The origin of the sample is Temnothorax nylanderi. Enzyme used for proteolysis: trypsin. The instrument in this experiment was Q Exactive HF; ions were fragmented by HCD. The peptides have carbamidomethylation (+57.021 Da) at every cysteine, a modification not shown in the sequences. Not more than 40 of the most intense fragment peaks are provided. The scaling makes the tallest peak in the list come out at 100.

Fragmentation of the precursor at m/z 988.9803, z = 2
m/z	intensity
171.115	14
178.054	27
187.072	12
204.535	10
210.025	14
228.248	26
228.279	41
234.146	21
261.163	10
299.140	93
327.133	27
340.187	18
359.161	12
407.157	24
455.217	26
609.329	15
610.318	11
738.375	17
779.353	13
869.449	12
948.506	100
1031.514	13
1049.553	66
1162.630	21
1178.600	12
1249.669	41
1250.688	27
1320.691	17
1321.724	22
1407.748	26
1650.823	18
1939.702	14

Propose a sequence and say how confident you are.
YYGGESASITPLEDLFSK (prob. 0.99)

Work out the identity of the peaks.
234.146,y2
609.329,y5
738.375,y6
948.506,y8
1049.553,y9
1162.630,y10
1249.669,y11
1320.691,y12
1407.748,y13
1650.823,y16
327.133,b2
299.140,a2
187.072,int. GE
340.187,int. PLE
407.157,int. YGGE
455.217,int. PLED

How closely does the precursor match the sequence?
Error +2.3 ppm vs. calculated m/z 988.9780.